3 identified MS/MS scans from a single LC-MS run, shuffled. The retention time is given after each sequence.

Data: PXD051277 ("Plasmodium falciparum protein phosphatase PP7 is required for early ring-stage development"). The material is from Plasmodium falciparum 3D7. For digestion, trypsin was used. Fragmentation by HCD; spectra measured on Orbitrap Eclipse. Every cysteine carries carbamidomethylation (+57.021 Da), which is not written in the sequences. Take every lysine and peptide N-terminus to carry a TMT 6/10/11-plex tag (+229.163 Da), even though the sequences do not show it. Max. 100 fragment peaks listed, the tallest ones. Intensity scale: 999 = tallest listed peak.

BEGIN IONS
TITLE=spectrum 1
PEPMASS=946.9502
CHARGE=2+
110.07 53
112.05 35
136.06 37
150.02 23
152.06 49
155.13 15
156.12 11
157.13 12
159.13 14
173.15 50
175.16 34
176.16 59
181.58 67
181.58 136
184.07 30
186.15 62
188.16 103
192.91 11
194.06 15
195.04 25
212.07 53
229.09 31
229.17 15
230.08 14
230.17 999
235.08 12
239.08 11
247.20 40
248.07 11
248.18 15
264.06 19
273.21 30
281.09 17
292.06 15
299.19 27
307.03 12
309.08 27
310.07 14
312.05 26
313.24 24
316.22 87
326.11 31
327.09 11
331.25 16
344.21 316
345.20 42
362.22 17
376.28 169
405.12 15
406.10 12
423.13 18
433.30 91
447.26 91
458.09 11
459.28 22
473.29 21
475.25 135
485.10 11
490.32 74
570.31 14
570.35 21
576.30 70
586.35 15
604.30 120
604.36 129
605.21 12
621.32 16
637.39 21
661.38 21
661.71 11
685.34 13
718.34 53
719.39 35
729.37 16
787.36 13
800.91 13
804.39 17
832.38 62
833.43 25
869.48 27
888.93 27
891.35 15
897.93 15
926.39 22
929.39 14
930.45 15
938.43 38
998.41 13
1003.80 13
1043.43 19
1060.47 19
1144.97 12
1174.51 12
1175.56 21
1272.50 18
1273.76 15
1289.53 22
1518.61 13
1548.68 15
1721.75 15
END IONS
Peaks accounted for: 376.28 -> y1 | 490.32 -> y2 | 604.36 -> y3 | 719.39 -> y4 | 833.43 -> y5 | 1175.56 -> y8 | 344.21 -> b1 | 475.25 -> b2 | 604.30 -> b3 | 718.34 -> b4 | 832.38 -> b5 | 1060.47 -> b7 | 1174.51 -> b8 | 1289.53 -> b9 | 473.29 -> y2-NH3 | 586.35 -> y3-H2O | 930.45 -> y6-NH3 | 929.39 -> b6-NH3 | 1043.43 -> b7-NH3 | 1272.50 -> b9-NH3 | 316.22 -> a1 | 447.26 -> a2 | 576.30 -> a3 | 804.39 -> a5 | 938.43 -> p-NH3++ | 230.17 -> intact tag
Top hit: NMENNNNNDNNK - 0.99
RT (min): 24.9

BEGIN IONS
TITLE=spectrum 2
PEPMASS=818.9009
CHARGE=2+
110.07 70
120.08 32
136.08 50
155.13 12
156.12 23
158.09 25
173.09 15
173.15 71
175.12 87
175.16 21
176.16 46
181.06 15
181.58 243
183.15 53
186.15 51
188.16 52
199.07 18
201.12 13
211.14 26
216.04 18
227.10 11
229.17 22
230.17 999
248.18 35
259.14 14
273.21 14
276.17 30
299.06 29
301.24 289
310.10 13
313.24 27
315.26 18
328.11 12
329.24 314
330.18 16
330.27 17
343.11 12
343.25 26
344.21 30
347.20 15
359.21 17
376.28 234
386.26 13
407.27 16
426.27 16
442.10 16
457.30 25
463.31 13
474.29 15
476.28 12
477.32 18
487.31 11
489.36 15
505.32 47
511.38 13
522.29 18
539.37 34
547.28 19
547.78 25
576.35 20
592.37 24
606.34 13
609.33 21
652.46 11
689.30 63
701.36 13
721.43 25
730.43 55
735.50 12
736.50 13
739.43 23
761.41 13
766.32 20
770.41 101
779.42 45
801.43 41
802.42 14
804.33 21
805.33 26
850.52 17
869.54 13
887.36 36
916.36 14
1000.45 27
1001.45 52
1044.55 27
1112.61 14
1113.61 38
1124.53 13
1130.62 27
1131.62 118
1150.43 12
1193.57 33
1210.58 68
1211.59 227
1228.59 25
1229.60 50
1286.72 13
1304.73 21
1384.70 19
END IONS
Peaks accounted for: 175.12 -> y1 | 276.17 -> y2 | 347.20 -> y3 | 689.30 -> y5 | 804.33 -> y6 | 329.24 -> b1 | 539.37 -> b3 | 652.46 -> b4 | 158.09 -> y1-NH3 | 259.14 -> y2-NH3 | 330.18 -> y3-NH3 | 887.36 -> y7-H3PO4 | 1000.45 -> y8-H3PO4 | 1210.58 -> y10-H3PO4 | 735.50 -> b5-H3PO4 | 850.52 -> b6-H3PO4 | 301.24 -> a1 | 511.38 -> a3 | 136.08 -> imm Y | 216.04 -> imm Y(ph) | 230.17 -> intact tag
Top hit: VPILT(ph)DY(ph)VATR - 0.99
RT (min): 126.7

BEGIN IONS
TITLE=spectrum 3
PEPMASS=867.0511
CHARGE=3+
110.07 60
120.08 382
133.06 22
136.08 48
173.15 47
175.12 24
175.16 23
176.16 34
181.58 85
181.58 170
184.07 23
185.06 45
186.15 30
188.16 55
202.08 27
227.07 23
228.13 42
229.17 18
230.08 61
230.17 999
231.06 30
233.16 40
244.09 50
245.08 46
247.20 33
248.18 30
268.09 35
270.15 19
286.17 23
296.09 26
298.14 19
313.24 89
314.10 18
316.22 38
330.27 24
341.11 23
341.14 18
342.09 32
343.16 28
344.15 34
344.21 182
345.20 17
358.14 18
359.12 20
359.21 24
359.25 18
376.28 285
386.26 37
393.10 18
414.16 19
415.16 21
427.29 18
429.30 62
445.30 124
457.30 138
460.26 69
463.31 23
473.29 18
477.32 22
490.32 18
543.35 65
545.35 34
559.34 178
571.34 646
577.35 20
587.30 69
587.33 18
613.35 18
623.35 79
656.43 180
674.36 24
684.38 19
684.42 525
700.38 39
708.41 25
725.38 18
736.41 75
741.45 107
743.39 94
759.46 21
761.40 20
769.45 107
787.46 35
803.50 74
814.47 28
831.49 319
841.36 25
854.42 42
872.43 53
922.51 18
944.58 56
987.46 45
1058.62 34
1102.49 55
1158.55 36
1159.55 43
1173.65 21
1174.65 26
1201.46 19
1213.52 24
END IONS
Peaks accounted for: 376.28 -> y1 | 344.21 -> b1 | 457.30 -> b2 | 571.34 -> b3 | 684.42 -> b4 | 831.49 -> b5 | 944.58 -> b6 | 1058.62 -> b7 | 1173.65 -> b8 | 359.25 -> y1-NH3 | 445.30 -> y2-H3PO4 | 559.34 -> y3-H3PO4 | 674.36 -> y4-H3PO4 | 841.36 -> y5-H3PO4 | 814.47 -> b5-NH3 | 316.22 -> a1 | 429.30 -> a2 | 543.35 -> a3 | 656.43 -> a4 | 803.50 -> a5 | 202.08 -> internal ND-CO | 227.07 -> internal DE-H2O | 228.13 -> internal LN | 230.08 -> internal ND | 231.06 -> internal DD | 244.09 -> internal DQ | 245.08 -> internal DE | 343.16 -> internal IND | 358.14 -> internal NDQ | 359.12 -> internal DQD | 120.08 -> imm F | 230.17 -> intact tag | 1174.65 -> b8 isotope
Top hit: NLNIFINDQDDES(ph)DNS(ph)K - 0.99
RT (min): 141.4